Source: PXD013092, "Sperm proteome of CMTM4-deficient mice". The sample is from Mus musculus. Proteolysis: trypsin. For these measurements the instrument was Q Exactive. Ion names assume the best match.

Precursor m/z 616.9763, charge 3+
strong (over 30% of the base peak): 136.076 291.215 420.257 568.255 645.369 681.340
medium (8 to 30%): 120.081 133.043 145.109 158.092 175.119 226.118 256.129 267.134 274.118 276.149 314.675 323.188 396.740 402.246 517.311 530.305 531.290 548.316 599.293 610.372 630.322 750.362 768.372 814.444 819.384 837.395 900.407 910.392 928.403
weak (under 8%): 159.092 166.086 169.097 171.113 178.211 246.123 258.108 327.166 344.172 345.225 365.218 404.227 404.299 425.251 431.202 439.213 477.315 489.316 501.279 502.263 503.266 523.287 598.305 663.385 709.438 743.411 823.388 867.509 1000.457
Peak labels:
y1: 291.22
y2: 420.26
y3: 548.32
y4: 645.37
y4^2: 323.19
b1: 276.15
b2: 439.21
b3: 568.26
b4: 681.34
b5: 768.37
b6: 928.40
y2-H2O: 402.25
y3-H2O: 530.31
y3-NH3: 531.29
y4-NH3^2: 314.68
b5-H2O: 750.36
b6-H2O: 910.39
a6: 900.41
internal PQ: 226.12
internal QE: 258.11
internal YLPQ: 502.26
imm. C(cam): 133.04
imm. Y: 136.08
intact tag: 145.11
Peptide: (itraq4)-MYELSC(cam)YLPQEK(itraq4), 0.99
PTMs: an iTRAQ 4-plex tag on the N-terminus, carbamidomethylation on C6 and an iTRAQ 4-plex tag on K12
Formula: C77[13C]6H129N17[15N]2O24S2
Calculated mass: 1847.9041 Da
Mass error: +1.6 ppm
Share of listed intensity explained: 61%
Backbone bonds with an ion: 10 of 11
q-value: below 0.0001
Species: Mus musculus
Precursor neutral mass: 1847.907 Da